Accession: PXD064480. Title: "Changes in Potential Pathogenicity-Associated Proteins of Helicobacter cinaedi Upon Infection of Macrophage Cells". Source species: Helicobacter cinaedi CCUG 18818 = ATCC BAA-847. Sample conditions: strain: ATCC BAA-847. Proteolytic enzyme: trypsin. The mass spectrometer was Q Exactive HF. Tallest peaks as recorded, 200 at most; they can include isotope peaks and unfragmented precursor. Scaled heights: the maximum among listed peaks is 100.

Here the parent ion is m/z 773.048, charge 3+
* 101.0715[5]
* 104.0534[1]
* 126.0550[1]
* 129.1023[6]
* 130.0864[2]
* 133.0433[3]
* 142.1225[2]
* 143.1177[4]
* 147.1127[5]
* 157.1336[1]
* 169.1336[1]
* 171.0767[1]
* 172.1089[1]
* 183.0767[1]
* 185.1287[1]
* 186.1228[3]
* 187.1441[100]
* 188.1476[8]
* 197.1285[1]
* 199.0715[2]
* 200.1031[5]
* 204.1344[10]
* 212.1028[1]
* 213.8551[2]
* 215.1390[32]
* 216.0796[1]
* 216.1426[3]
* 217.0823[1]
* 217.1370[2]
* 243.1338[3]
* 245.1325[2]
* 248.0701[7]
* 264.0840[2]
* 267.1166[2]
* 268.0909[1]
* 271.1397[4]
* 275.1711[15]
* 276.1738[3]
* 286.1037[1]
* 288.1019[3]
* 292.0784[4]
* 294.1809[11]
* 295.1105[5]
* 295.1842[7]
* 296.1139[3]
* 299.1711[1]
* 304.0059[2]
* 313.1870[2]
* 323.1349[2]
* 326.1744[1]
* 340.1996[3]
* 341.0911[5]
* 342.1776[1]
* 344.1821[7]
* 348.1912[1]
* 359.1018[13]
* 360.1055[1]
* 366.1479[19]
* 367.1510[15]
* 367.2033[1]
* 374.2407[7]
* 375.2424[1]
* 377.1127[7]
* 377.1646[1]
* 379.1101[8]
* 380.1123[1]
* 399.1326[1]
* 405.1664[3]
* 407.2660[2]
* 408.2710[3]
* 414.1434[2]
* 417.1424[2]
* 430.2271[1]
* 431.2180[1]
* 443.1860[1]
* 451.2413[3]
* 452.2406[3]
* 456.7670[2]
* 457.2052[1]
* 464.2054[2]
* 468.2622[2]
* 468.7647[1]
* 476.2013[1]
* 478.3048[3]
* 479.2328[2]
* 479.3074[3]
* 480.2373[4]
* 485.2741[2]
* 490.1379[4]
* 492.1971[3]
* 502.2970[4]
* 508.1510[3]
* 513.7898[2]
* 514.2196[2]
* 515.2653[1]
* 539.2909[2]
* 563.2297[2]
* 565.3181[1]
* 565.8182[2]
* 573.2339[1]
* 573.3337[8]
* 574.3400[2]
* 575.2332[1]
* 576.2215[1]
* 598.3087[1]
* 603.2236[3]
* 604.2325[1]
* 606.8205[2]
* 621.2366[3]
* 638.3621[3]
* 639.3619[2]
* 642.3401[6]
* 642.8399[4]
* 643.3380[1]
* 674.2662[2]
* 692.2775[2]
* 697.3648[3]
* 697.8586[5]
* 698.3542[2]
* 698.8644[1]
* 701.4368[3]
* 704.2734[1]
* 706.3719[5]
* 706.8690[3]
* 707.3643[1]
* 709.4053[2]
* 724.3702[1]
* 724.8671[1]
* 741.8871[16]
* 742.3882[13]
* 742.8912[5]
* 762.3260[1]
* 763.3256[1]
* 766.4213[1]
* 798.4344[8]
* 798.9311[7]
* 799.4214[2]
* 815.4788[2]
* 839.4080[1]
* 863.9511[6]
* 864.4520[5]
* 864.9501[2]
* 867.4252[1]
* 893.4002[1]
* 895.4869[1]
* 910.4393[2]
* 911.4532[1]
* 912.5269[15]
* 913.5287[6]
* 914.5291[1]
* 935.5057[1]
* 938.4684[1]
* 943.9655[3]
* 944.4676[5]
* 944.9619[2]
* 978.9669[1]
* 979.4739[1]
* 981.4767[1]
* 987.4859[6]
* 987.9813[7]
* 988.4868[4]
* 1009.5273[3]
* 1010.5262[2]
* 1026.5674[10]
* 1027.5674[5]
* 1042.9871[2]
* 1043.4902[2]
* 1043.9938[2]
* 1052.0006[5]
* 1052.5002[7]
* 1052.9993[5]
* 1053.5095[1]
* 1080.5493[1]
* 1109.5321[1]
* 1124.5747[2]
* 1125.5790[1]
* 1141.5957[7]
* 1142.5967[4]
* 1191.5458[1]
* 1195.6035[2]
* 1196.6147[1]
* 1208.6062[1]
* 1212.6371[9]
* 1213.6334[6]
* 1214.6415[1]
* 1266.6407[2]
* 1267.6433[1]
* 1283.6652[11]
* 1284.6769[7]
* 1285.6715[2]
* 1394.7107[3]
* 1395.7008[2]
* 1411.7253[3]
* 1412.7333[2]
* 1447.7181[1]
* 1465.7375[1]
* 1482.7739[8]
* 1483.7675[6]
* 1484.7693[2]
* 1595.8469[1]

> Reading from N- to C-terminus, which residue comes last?
K (lysine).

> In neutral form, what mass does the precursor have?
Multiplying (m/z − 1.00728) by 3 gives a neutral mass of 2316.122 Da.

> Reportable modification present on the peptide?
Yes, the peptide is modified: carbamidomethylation on C5.

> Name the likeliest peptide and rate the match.
TLESC(cam)MIAQAADNPNKAQVAGK
Estimated probability: 99%

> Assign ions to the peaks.
187.1441 is a2, 215.1390 is b2, 741.8871 is y15^2, 912.5269 is y9, 275.1711 is y3, 359.1018 is ESC(cam)-H2O internal, 742.3882 is y15^2 M+1, 1283.6652 is y13, 1026.5674 is y10, 204.1344 is y2, 1212.6371 is y12, 379.1101 is SC(cam)M internal, 1482.7739 is y15, 188.1476 is a2 M+1, 798.4344 is y16^2, 573.3337 is y6, 1052.5002 is y20^2 M+1, 798.9311 is y16^2 M+1, 1284.6769 is y13 M+1, 377.1127 is ESC(cam) internal, 1141.5957 is y11, 374.2407 is y4, 987.9813 is y19^2 M+1, 248.0701 is SC(cam) internal, 344.1821 is b3, 1213.6334 is y12 M+1, 987.4859 is y19^2, 642.3401 is y13^2, 863.9511 is y17^2, 129.1023 is y1-H2O, 913.5287 is y9 M+1, 1483.7675 is y15 M+1, 864.4520 is y17^2 M+1, 697.8586 is y14-NH3^2, 1027.5674 is y10 M+1, 1052.9993 is y20^2 M+2, 101.0715 is Q immonium, 147.1127 is y1, 706.3719 is y14^2, 1052.0006 is y20^2, 944.4676 is y18^2 M+1, 200.1031 is AQ internal, 742.8912 is y15^2 M+2, 988.4868 is y19^2 M+2, 271.1397 is AQA internal, 1142.5967 is y11 M+1, 502.2970 is y5, 292.0784 is C(cam)M internal, 642.8399 is y13^2 M+1, 243.1338 is LE internal, 701.4368 is y7, 1411.7253 is y14, 133.0433 is C(cam) immonium, 706.8690 is y14^2 M+1, 1394.7107 is y14-NH3, 216.1426 is b2 M+1, 276.1738 is y3 M+1, 638.3621 is PNKAQV internal, 508.1510 is ESC(cam)M internal, 492.1971 is SC(cam)MI internal, 697.3648 is y14-H2O^2, 943.9655 is y18^2, 186.1228 is y2-H2O, 340.1996 is PNK internal, 606.8205 is y12^2, 698.3542 is y14-NH3^2 M+1, 944.9619 is y18^2 M+2, 264.0840 is C(cam)M-CO internal, 1412.7333 is y14 M+1, 217.1370 is MI-CO internal, 199.0715 is ES-H2O internal, 130.0864 is y1-NH3, 1043.9938 is y20-H2O^2 M+2, 245.1325 is MI internal, 456.7670 is y9^2, 513.7898 is y10^2, 1484.7693 is y15 M+2, 1285.6715 is y13 M+2, 1042.9871 is y20-H2O^2, 1043.4902 is y20-H2O^2 M+1, 574.3400 is y6 M+1, 639.3619 is PNKAQV internal M+1, 1266.6407 is y13-NH3, 1124.5747 is y11-NH3, 864.9501 is y17^2 M+2, 815.4788 is y8, 485.2741 is y5-NH3, 313.1870 is IAQ internal, 1195.6035 is y12-NH3, 539.2909 is PNKAQ internal, 360.1055 is ESC(cam)-H2O internal M+1, 1053.5095 is y20^2 M+3, 476.2013 is C(cam)MIA internal, 1267.6433 is y13-NH3 M+1, 914.5291 is y9 M+2, 643.3380 is y13^2 M+2, 212.1028 is NP internal, 431.2180 is b4, 217.0823 is ES internal, 573.2339 is b5-H2O, 978.9669 is y19-NH3^2, 704.2734 is b6-H2O, 1465.7375 is y15-NH3, 1595.8469 is y16, 707.3643 is y14^2 M+2, 185.1287 is IA internal, 104.0534 is M immonium, 326.1744 is b3-H2O, 380.1123 is SC(cam)M internal M+1, 197.1285 is b2-H2O, 299.1711 is AQV internal, 157.1336 is IA-CO internal, 1125.5790 is y11-NH3 M+1, 979.4739 is y19-NH3^2 M+1, 1196.6147 is y12-NH3 M+1, 598.3087 is y12-NH3^2, 375.2424 is y4 M+1, 342.1776 is AQAA internal, 172.1089 is AQ-CO internal, 1214.6415 is y12 M+2

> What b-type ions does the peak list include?
b2, b3 and b4.

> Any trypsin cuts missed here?
No cut occurred after K16, so the count is 1.

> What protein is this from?
Periplasmic protein (HCBAA847_0985, A0AAI8MMC7), residues 56 to 77.